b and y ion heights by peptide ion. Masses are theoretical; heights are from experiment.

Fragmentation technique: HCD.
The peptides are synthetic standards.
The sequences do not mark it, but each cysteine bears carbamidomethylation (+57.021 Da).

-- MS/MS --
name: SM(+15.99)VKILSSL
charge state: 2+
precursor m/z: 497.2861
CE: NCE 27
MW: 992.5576
MZ,norm. int.,Ion
906.533,1,y8
862.470,36,b8
775.438,42,b7
759.497,67,y7
688.406,53,b6
660.429,35,y6
575.322,33,b5
532.334,3,y5
462.238,7,b4
453.770,3,y8(2+)
431.739,5,b8(2+)
419.250,4,y4
388.223,5,b7(2+)
344.707,4,b6(2+)
334.143,20,b3
306.166,21,y3
235.075,56,b2
219.134,100,y2
132.102,71,y1

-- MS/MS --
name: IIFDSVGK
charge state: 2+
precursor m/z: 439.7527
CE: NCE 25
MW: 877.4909
MZ,norm. int.,Ion
765.414,17,y7
652.330,100,y6
576.303,1,b5
505.262,6,y5
489.271,1,b4
390.235,6,y4
383.211,2,y7(2+)
374.244,1,b3
326.669,1,y6(2+)
303.203,2,y3
227.175,21,b2
204.134,5,y2
147.113,2,y1

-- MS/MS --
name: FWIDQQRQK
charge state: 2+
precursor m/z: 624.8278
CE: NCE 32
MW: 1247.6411
MZ,norm. int.,Ion
1101.580,6,y8
974.484,4,b7
915.501,100,y7
818.383,1,b6
802.417,77,y6
690.325,1,b5
687.390,39,y5
562.266,4,b4
559.331,11,y4
551.294,35,y8(2+)
458.254,28,y7(2+)
447.239,4,b3
431.272,8,y3
401.712,5,y6(2+)
344.198,3,y5(2+)
334.155,90,b2
275.171,2,y2
147.113,10,y1

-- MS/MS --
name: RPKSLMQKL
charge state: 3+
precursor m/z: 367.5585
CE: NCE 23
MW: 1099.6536
MZ,norm. int.,Ion
841.471,30,b7
719.412,15,y6
713.413,22,b6
632.380,20,y5
582.372,9,b5
519.296,96,y4
485.287,67,b8(2+)
472.784,7,y8(2+)
469.288,23,b4
424.257,12,y7(2+)
421.239,9,b7(2+)
388.255,25,y3
382.256,100,b3
357.210,8,b6(2+)
316.694,13,y5(2+)
291.690,31,b5(2+)
260.197,42,y2
260.152,8,y4(2+)
254.161,62,b2
235.148,28,b4(2+)
132.102,50,y1

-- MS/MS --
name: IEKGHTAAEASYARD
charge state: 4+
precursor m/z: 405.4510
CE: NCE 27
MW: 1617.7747
MZ,norm. int.,Ion
808.431,5,b8
737.394,5,b7
611.278,27,y5
548.275,10,b11(2+)
524.246,77,y4
504.759,22,b10(2+)
469.241,49,b9(2+)
404.719,20,b8(2+)
369.201,8,b7(2+)
361.183,100,y3
290.146,9,y2
262.627,9,y4(2+)
243.134,14,b2
134.045,11,y1